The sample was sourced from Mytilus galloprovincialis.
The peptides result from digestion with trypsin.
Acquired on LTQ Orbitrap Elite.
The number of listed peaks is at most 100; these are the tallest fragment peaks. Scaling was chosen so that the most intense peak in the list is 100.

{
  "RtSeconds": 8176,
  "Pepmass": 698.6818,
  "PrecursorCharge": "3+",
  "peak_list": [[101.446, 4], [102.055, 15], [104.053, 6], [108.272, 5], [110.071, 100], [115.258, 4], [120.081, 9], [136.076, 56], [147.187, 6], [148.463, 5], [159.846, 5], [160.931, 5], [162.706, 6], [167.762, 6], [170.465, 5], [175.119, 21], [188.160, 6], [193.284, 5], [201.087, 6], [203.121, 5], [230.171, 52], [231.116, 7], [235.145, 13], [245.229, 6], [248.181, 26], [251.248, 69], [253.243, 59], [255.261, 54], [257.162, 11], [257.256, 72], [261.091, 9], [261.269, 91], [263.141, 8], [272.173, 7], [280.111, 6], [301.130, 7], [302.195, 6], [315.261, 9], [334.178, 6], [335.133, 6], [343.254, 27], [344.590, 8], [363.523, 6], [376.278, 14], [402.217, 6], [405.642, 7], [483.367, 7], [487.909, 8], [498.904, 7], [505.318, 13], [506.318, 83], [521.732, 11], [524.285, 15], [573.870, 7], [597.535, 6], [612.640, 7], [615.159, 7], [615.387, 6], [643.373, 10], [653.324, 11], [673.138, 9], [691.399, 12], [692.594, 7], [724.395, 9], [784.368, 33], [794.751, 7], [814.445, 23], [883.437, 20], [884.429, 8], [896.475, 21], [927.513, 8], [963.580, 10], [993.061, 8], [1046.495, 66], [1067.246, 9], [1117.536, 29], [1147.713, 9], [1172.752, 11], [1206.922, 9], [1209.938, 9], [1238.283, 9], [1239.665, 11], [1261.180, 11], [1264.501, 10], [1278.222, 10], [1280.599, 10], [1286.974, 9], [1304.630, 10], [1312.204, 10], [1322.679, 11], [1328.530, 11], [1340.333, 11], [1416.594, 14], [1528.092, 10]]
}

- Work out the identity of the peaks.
  y1 +R 175.119
y4 +SYV 524.285
y5 +E 653.324
y6 +M 784.368
y7 +V 883.437
y8 +Y 1046.495
y9 +A 1117.536
y10 +Y 1280.599
b1 +[TMT6plex]-L 343.254
b2 +Y 506.318
b3 +H 643.373
b5 +GN 814.445
y2-NH3 257.162
a1 315.261
a3 615.387
internal AYV 334.178
internal GNY 335.133
E immonium 102.055
M immonium 104.053
H immonium 110.071
Y immonium 136.076
tag ion 230.171

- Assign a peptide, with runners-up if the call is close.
  [TMT6plex]-LYHGNYAYVMESYVR
Estimated probability: 0.99

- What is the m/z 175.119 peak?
  The ion y1 gives the peak at m/z 175.119; it corresponds to the last residue (R), charge 1+.